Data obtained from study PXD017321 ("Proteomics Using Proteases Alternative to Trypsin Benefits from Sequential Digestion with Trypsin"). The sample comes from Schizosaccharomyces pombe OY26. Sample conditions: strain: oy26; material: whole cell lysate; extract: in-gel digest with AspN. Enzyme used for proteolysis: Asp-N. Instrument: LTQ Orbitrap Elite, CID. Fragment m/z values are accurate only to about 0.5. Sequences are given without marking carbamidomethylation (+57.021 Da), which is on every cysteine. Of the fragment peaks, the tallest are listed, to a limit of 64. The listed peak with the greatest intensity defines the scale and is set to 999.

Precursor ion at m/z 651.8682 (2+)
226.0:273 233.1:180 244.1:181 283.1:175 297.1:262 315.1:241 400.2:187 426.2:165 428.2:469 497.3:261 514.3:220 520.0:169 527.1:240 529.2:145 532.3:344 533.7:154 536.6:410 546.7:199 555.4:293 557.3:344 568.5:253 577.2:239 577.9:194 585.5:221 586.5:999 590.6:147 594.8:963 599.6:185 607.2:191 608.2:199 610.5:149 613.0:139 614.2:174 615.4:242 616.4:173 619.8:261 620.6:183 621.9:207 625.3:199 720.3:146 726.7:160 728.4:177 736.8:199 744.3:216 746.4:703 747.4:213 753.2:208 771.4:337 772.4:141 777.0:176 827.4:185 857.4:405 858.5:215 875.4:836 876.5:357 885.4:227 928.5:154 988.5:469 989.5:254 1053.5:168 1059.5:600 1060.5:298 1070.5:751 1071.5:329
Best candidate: DKAIETLNGKTL
Probability: 99%
Molecular formula: C56H99N15O20
Calculated monoisotopic mass: 1301.7191 Da
Precursor mass error: +2.1 ppm
Intensity explained: 59%
Bonds covered: 9 of 11
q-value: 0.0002
Source protein: Single-stranded TG1-3 DNA-binding protein (tcg1, Q9HEQ9)
Organism: Schizosaccharomyces pombe
Fragment ions:
226.0 273 b_2-H2O
233.1 180 y_2
244.1 181 b_2
283.1 175 ?
297.1 262 b_3-H2O
315.1 241 b_3
400.2 187 a_4 or y_4-H2O
426.2 165 ?
428.2 469 b_4
497.3 261 ?
514.3 220 y_5-H2O
520.0 169 ?
527.1 240 ?
529.2 145 a_5
532.3 344 y_5
533.7 154 ?
536.6 410 ?
546.7 199 ?
555.4 293 ?
557.3 344 b_5
568.5 253 ?
577.2 239 ?
577.9 194 ?
585.5 221 ?
586.5 999 b_11++
590.6 147 ?
594.8 963 y_11++
599.6 185 ?
607.2 191 ?
608.2 199 ?
610.5 149 ?
613.0 139 ?
614.2 174 ?
615.4 242 ?
616.4 173 ?
619.8 261 ?
620.6 183 ?
621.9 207 ?
625.3 199 ?
720.3 146 ?
726.7 160 ?
728.4 177 y_7-H2O
736.8 199 ?
744.3 216 ?
746.4 703 y_7
747.4 213 y_7 M+1
753.2 208 ?
771.4 337 b_7
772.4 141 b_7 M+1
777.0 176 ?
827.4 185 ?
857.4 405 ?
858.5 215 ?
875.4 836 y_8
876.5 357 y_8 M+1
885.4 227 b_8
928.5 154 ?
988.5 469 y_9
989.5 254 y_9 M+1
1053.5 168 b_10-NH3
1059.5 600 y_10
1060.5 298 y_10 M+1
1070.5 751 b_10
1071.5 329 b_10 M+1